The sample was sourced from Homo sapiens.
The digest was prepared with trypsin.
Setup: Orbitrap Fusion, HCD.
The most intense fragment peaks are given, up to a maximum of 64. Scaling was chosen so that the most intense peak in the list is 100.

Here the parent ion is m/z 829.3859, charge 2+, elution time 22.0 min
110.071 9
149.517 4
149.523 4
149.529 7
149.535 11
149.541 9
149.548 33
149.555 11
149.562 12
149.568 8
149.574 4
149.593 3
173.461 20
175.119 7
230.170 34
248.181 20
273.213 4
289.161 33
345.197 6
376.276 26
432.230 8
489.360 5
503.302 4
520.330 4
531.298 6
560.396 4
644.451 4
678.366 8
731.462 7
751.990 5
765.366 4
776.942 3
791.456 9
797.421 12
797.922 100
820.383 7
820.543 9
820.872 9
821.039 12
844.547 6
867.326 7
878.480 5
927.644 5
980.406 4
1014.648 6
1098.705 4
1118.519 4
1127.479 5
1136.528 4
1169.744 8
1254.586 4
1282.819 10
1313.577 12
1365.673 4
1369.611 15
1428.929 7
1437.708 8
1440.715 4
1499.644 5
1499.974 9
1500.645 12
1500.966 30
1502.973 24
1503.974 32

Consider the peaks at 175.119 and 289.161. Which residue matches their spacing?
That is a gap of 114.042, so it matches asparagine (N) (residue mass 114.043).

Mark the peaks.
175.119 y1 | 289.161 y2 | 867.326 y7 | 980.406 y8 | 1127.479 y9 | 1313.577 y11 | 345.197 b1 | 432.230 b2 | 531.298 b3 | 678.366 b4 | 791.456 b5 | 878.480 b6 | 1254.586 b9 | 1369.611 b10 | 503.302 a3 | 820.383 precursor-H2O 2+ | 820.872 precursor-NH3 2+ | 230.170 tag ion

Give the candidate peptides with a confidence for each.
(+229.16)-DSVFLSC(+57.02)SEDNR
Confidence in the match: firm, 99%
Looks chimeric with: (+229.16)-GK(+229.16)GILGNAIK(+229.16)/2 at m/z 829.55, with 376.276 y1 | 489.360 y2 | 560.396 y3 | 644.451 b2 | 731.462 y5 | 844.547 y6 | 927.644 b5 | 1014.648 y8 | 1098.705 b7 | 1169.744 b8 | 1282.819 b9